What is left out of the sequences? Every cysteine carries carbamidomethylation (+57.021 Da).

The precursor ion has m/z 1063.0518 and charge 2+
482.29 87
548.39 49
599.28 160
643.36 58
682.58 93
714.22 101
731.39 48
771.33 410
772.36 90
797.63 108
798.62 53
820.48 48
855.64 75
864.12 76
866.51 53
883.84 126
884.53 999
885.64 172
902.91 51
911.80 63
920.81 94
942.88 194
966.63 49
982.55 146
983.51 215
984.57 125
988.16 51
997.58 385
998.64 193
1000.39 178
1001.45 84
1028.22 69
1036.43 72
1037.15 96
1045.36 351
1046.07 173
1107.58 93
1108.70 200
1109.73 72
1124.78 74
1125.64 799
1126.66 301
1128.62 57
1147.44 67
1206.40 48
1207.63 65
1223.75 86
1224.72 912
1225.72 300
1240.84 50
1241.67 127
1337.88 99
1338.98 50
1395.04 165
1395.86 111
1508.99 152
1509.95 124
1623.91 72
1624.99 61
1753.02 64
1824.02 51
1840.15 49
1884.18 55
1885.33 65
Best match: QIMEDNGLVQISDEATLLK(+8.01)
Match confidence: 0.99
Competing matches: -
Elemental formula: C84[13C]6H153N21[15N]2O33S | Calculated mass: 2124.0864 Da | Share of listed intensity explained: 80% | Backbone bonds with an ion: 13 of 18 | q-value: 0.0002 | Organism: Staphylococcus aureus | Measured neutral mass: 2124.089 Da
Peak labels:
884.53,y8
1224.72,y11
1125.64,y10
771.33,b7-NH3
997.58,y9
1126.66,y10 isotope
1225.72,y11 isotope
983.51,b9-NH3
1108.70,y10-NH3
942.88,y17^2+
998.64,y9 isotope
1000.39,b9
885.64,y8 isotope
1395.04,y13
599.28,b5-H2O
1508.99,y14
982.55,b9-H2O
1241.67,b11
984.57,b9-NH3 isotope
1509.95,y14 isotope
1395.86,y13 isotope
797.63,y7
714.22,b6-NH3
1337.88,y12
1107.58,y10-H2O
682.58,y6
772.36,b7-NH3 isotope
482.29,y4
1223.75,b11-H2O
1001.45,b9 isotope
1623.91,y15
1109.73,y10-NH3 isotope
1207.63,y11-NH3
1753.02,y16
1624.99,y15 isotope
1128.62,b10
798.62,y7 isotope
866.51,y8-H2O
1338.98,y12 isotope
731.39,b6

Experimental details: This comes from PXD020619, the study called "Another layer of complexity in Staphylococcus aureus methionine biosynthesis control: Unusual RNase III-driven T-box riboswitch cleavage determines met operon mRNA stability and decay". Sample origin: Staphylococcus aureus subsp. aureus str. Newman. The sample was digested using trypsin. The experiment used CID for fragmentation. Fragment tolerance: 0.5 m/z.